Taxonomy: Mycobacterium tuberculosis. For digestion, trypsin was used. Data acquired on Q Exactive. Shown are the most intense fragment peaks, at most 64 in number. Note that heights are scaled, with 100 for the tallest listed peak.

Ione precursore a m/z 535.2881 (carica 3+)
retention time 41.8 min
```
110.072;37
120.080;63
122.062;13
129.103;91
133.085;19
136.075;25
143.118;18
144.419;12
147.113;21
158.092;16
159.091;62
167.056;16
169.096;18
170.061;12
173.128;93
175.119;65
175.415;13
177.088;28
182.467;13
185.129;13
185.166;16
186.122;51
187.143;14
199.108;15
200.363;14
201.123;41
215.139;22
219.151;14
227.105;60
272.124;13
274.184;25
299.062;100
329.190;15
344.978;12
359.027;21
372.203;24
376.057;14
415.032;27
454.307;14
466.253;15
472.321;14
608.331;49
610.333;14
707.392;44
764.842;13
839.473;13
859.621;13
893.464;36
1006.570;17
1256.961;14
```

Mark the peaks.
175.119 → y1
159.091 → imm. W
186.122 → b2
608.331 → y6
707.392 → y7
110.072 → imm. H
893.464 → y8
372.203 → b3
169.096 → b2-NH3
1006.570 → y9
158.092 → y1-NH3
466.253 → y4
329.190 → y3

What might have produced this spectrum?
1. GKWPEIWVAAHGPR [99%]

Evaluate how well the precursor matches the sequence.
Theoretical m/z 535.2879; mass error +0.3 ppm.

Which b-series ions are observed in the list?
b2 and b3.

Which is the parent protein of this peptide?
Phthiodiolone/phenolphthiodiolone dimycocerosates ketoreductase (Rv2951c, P9WIB7), residues 186 to 199.